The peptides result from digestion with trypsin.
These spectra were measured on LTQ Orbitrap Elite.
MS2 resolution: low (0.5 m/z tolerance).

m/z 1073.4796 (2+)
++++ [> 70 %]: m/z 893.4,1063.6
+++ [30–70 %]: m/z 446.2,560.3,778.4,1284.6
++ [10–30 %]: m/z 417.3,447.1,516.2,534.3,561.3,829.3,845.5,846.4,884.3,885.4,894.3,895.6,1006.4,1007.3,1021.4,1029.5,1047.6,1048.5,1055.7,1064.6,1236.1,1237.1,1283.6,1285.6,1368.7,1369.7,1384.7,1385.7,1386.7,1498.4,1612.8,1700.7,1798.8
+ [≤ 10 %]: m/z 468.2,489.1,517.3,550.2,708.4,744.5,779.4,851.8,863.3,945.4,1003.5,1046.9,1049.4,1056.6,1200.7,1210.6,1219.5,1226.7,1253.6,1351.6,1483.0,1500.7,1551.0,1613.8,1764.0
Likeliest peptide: ETFGVNNTGYGIDAM(+15.99)NPSSR
Conf.: 0.99
PTMs: oxidation on M15 | Formula: C89H136N26O34S | Calculated monoisotopic mass: 2144.9433 Da | Error: +0.6 ppm | Explained intensity: 53% | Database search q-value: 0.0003 | Measured neutral mass: 2144.945 Da
Ions assigned:
m/z 417.3: b4-H2O
m/z 446.2: y4
m/z 447.1: y4 iso1
m/z 534.3: b5
m/z 560.3: y5
m/z 744.5: b7-H2O
m/z 778.4: y7
m/z 779.4: y7 iso1
m/z 845.5: b8-H2O
m/z 863.3: b8
m/z 893.4: y8
m/z 894.3: y8 iso1
m/z 1006.4: y9
m/z 1063.6: y10
m/z 1226.7: y11
m/z 1253.6: b12
m/z 1283.6: y12
m/z 1351.6: b13-NH3
m/z 1368.7: b13
m/z 1384.7: y13
m/z 1385.7: y13 iso1
m/z 1612.8: y15
m/z 1613.8: y15 iso1
m/z 1700.7: b16